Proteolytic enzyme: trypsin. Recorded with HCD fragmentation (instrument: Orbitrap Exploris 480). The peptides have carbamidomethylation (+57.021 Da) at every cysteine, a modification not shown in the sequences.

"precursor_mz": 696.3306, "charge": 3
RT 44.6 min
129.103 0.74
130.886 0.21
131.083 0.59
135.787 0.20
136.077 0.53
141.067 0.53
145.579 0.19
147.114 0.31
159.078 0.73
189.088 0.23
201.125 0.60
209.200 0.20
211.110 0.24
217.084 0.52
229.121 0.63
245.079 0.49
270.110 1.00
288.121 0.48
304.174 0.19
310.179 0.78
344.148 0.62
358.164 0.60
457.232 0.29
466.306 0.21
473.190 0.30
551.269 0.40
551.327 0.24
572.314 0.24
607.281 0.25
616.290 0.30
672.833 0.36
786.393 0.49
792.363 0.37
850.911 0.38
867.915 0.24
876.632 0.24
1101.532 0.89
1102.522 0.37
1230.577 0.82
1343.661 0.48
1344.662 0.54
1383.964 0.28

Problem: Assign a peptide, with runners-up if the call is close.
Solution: ASEVEDIIEGNDDKYVYK - 0.99

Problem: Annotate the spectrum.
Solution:
270.110 → b3-18
1101.532 → y9
1230.577 → y10
310.179 → y2
129.103 → y1-18
159.078 → b2
229.121 → int(EV)
344.148 → int(VED)
358.164 → int(EVE)
201.125 → int(EV-28)
131.083 → a2
1344.662 → y11 M+1
141.067 → b2-18
136.077 → imm. Y
217.084 → int(SE)
786.393 → y13(2+)
245.079 → int(ED)
288.121 → b3
1343.661 → y11
551.269 → y9(2+)
850.911 → y14(2+)
147.114 → y1
473.190 → int(EVED)
457.232 → int(VEDI)
607.281 → y10-17(2+)
572.314 → y4
211.110 → int(EV-18)
189.088 → int(SE-28)

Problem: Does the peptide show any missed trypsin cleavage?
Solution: Cleavage did not occur after K14; the total is 1.

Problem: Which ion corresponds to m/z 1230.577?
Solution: Ion: y10. m/z: 1230.577. Corresponds to the last 10 residues (EGNDDKYVYK), charge 1+.

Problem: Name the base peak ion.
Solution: You are looking at b3-18 at m/z 270.110, which corresponds to the first 3 residues (ASE), charge 1+ after loss of water.